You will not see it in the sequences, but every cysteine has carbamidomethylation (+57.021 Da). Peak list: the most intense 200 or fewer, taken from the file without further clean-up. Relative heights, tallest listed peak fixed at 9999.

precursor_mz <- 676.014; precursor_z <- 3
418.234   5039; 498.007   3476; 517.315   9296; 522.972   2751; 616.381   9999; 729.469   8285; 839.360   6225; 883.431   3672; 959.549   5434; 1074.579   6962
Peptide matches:
1) M[Oxidation]FSSIQELDTEIVVATAR: high
Modified residues: oxidation on M1
Molecular formula: C87H144N22O31S
Calculated monoisotopic mass: 2025.0089 Da
Explained intensity: 84%
Cleavages seen: 7 of 17
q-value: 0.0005
Residues the ladder does not order: M1-E7, T10-E11, A15-R18
Fragment assignments:
418.234	y4
517.315	y5
616.381	y6
729.469	y7
839.360	b7
959.549	y9
1074.579	y10

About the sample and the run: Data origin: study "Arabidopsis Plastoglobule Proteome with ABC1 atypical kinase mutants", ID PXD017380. The sample was taken from Arabidopsis thaliana. The digestion used trypsin. These spectra were measured on Q Exactive.